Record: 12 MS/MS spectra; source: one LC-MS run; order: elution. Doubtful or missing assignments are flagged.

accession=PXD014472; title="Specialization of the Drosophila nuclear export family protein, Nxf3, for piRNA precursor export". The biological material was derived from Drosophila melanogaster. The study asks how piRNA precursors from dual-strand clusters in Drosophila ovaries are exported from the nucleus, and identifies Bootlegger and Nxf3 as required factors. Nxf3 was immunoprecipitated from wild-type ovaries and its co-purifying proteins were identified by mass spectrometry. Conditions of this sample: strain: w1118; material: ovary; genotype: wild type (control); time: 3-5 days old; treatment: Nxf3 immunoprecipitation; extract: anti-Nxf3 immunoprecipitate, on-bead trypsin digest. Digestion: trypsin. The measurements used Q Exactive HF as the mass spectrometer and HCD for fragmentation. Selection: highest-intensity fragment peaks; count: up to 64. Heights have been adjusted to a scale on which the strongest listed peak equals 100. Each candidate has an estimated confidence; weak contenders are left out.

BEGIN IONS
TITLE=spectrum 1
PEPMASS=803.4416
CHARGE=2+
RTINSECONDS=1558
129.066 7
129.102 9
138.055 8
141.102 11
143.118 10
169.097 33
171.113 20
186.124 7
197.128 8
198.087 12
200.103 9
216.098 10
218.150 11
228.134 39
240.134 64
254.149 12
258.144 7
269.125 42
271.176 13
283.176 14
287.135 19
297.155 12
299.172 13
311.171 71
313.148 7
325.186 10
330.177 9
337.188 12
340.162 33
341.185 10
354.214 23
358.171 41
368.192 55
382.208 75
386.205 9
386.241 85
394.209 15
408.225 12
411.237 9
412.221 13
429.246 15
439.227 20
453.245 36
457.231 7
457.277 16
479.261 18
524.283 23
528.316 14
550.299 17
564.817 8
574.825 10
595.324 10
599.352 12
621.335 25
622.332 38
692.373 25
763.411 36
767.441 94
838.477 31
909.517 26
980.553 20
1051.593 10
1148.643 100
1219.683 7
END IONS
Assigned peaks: nothing assigned
Leading candidate: no reliable match

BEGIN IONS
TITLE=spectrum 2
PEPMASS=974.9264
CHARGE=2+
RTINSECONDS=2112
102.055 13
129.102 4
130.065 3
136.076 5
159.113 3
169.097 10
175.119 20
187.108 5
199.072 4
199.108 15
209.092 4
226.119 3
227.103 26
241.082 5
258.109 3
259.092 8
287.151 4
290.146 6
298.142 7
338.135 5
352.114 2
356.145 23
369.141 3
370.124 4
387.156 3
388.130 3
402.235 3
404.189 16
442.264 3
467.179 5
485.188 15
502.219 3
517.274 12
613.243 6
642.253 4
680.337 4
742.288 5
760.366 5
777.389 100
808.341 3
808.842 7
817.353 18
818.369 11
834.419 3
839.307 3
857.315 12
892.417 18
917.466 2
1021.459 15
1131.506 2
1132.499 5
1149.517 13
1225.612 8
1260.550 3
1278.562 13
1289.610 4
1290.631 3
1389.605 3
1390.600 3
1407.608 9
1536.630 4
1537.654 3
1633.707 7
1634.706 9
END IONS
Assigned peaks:
mz,ion
175.119,y1 +R
917.466,y7
1289.610,y10 +PQM(+15.99)
1634.706,y13 +TED
1225.612,y10-CH4SO
642.253,b5-H2O
287.151,a2
102.055,immonium E
Leading candidate: QWTEDPQM(+15.99)VQQMQQR
Certainty: leaning, 75%
Other possibilities: QWTEDPQMVQQM(+15.99)QQR (doubtful, 10%)
These differ only in where the modification sits.

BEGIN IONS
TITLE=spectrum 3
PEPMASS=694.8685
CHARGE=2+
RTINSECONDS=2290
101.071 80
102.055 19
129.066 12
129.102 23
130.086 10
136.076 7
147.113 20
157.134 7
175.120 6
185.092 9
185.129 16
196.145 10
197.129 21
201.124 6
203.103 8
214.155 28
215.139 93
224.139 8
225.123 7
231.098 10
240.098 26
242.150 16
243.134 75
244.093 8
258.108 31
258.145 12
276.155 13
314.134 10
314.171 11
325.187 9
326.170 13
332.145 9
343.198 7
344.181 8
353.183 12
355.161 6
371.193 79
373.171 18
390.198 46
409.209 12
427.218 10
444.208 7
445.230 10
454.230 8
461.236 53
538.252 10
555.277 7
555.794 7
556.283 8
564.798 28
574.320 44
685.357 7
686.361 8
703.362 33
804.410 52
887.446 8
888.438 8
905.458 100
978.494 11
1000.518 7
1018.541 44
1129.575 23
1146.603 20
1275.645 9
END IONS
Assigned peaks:
mz,ion
175.120,y1 +R
804.410,y6
905.458,y7 +T
1018.541,y8 +L
1146.603,y9 +Q
243.134,b2 +EL
371.193,b3 +Q
887.446,y7-H2O
888.438,y7-NH3
1000.518,y8-H2O
1129.575,y9-NH3
564.798,y9-H2O²⁺
225.123,b2-H2O
353.183,b3-H2O
102.055,a1
215.139,a2
343.198,a3
686.361,precursor-NH3²⁺
214.155,int LQ-CO
242.150,int LQ
101.071,immonium Q
136.076,immonium Y
Leading candidate: ELQLTSEHLYR
Certainty: leaning, 70%
Other possibilities: none close

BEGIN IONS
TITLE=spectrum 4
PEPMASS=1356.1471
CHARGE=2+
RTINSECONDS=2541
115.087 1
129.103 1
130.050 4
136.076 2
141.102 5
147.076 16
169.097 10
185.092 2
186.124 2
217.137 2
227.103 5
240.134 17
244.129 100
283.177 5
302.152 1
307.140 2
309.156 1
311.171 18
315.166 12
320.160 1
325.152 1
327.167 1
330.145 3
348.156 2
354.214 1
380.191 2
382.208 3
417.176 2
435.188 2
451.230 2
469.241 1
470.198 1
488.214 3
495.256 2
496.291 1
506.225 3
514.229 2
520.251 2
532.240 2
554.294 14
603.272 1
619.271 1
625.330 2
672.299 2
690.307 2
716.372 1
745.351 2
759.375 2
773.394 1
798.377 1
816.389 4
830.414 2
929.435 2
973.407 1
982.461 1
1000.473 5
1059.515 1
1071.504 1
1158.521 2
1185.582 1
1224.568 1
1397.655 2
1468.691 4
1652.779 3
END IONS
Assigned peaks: nothing assigned
Leading candidate: no peptide assigned

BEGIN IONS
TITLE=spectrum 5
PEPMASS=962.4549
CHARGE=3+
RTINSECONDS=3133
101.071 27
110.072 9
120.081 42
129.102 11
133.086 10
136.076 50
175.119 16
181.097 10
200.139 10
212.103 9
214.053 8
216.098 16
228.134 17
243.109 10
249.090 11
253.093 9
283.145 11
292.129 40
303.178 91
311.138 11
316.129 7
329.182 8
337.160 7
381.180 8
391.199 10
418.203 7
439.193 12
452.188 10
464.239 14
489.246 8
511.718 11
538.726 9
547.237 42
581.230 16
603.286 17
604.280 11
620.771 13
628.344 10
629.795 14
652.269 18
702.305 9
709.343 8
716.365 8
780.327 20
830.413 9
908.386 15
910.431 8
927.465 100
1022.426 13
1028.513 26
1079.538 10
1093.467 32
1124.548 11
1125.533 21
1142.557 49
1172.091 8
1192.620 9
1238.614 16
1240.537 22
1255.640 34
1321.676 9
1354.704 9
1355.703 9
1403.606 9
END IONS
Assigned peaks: nothing assigned
Leading candidate: no peptide assigned

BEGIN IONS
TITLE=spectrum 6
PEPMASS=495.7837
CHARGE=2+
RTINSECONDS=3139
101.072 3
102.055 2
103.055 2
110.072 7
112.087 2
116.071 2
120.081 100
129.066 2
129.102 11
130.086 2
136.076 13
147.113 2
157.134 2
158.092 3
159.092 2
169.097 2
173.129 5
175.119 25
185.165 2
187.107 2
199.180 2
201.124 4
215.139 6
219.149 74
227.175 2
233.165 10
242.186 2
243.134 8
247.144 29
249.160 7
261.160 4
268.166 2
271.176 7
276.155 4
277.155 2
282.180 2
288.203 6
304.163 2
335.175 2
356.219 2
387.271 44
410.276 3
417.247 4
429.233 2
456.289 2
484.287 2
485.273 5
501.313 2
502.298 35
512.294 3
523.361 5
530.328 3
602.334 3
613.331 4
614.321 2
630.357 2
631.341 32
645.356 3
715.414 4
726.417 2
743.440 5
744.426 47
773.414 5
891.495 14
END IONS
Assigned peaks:
mz,ion
147.113,y1 +K
276.155,y2 +E
631.341,y5 +NQL
744.426,y6 +L
891.495,y7 +F
247.144,b2 +VF
602.334,b5 +LNQ
715.414,b6 +L
129.102,y1-H2O
130.086,y1-NH3
613.331,y5-H2O
614.321,y5-NH3
726.417,y6-H2O
219.149,a2
215.139,int LE-CO
233.165,int FL-CO
243.134,int LE
261.160,int FL
101.072,immonium Q
102.055,immonium E
120.081,immonium F
Leading candidate: VFLNQLEK
Certainty: leaning, 70%
Other possibilities: none close

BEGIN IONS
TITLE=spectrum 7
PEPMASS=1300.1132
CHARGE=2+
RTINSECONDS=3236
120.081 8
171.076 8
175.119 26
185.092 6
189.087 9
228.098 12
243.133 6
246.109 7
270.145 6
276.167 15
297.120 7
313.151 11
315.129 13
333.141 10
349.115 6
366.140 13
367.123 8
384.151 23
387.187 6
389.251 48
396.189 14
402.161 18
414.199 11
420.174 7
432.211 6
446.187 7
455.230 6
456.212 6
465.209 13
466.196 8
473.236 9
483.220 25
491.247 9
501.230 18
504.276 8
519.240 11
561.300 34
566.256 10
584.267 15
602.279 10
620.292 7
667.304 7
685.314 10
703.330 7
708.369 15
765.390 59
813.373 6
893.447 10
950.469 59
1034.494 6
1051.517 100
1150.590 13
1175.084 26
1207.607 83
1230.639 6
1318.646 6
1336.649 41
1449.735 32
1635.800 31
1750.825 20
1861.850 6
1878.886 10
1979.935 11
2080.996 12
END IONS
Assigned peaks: nothing assigned
Leading candidate: none found

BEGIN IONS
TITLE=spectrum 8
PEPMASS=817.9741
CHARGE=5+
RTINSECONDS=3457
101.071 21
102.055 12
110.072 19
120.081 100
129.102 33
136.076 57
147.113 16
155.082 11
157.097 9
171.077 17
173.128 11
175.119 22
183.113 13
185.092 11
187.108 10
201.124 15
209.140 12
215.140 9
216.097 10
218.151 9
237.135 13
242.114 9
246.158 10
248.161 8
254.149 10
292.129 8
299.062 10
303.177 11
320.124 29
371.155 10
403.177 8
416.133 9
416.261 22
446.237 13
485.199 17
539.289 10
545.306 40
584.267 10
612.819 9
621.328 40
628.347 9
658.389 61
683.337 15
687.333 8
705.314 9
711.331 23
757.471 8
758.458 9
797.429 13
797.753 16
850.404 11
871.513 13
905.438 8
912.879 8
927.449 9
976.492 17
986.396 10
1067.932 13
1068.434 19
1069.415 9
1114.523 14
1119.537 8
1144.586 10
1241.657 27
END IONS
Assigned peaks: nothing assigned
Leading candidate: no confident match

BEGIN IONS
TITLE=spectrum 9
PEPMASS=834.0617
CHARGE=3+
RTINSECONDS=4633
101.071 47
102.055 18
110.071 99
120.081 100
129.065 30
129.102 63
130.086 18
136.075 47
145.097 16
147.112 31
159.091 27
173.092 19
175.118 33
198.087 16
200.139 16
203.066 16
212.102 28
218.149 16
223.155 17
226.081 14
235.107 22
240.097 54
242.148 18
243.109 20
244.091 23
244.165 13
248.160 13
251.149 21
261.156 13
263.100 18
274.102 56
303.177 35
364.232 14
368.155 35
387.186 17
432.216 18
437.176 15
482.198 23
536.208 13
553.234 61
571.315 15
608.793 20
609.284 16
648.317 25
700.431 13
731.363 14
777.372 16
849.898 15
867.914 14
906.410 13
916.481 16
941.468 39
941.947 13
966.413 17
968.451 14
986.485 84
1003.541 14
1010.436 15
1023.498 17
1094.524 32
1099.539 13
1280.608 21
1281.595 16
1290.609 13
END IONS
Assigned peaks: nothing assigned
Leading candidate: unknown

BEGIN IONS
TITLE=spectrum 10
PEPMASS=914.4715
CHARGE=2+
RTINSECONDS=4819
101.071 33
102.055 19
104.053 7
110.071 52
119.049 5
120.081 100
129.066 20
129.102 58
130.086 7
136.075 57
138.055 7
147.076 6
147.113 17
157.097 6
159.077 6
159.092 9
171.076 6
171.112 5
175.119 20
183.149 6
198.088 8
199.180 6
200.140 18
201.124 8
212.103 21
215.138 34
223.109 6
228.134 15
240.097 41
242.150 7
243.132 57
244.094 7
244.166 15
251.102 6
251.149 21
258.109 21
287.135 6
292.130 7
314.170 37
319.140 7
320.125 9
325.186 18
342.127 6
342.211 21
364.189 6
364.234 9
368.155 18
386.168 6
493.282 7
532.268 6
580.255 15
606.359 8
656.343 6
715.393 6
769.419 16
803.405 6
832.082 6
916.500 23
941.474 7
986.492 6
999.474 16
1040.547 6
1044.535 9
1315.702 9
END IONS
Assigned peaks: nothing assigned
Leading candidate: not identified

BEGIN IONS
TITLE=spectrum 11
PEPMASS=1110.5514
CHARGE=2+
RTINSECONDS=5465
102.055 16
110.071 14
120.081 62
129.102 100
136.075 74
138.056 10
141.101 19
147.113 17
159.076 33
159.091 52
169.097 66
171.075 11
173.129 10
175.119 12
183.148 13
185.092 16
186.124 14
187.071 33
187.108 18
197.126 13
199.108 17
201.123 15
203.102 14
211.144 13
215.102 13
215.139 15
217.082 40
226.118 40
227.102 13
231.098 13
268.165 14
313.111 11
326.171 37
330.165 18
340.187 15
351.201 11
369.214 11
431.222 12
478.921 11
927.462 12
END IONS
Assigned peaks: nothing assigned
Leading candidate: no peptide assigned

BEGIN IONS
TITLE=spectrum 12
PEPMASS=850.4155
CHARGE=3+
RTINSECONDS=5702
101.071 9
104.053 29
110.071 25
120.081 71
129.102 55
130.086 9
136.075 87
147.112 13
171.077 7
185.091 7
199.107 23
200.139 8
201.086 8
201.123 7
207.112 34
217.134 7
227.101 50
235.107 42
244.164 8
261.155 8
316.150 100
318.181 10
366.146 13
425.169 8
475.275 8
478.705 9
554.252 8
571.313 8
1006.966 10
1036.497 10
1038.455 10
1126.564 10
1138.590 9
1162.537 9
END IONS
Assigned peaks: nothing assigned
Leading candidate: none found